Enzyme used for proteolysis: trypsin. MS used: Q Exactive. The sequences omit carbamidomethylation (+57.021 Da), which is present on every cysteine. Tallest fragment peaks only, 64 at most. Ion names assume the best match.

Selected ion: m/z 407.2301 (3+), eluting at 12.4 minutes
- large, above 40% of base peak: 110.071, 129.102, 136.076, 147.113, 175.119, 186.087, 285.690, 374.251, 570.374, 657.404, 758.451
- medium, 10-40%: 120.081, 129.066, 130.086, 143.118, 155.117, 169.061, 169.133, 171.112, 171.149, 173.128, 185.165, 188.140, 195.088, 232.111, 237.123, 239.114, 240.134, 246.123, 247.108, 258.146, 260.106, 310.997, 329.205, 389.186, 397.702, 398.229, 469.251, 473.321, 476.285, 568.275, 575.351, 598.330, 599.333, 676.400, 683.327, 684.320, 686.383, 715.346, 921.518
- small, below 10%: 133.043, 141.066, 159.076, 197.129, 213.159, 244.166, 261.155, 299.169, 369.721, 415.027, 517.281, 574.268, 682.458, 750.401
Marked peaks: y1 (175.12), y3 (374.25), y4 (473.32), y5 (570.37), y5^2 (285.69), y6 (657.40), y6^2 (329.21), y7 (758.45), y8 (921.52), b2 (171.11), b3 (299.17), a2 (143.12), imm. Y (136.08)
Top candidate: LGQYTSPVAKR
Confidence: confident
Could also be: none
Mods: none
Molecular formula: C54H90N16O16
Precursor mass error: -2.9 ppm
Share of listed intensity explained: 37%
Observed mass: 1218.668 Da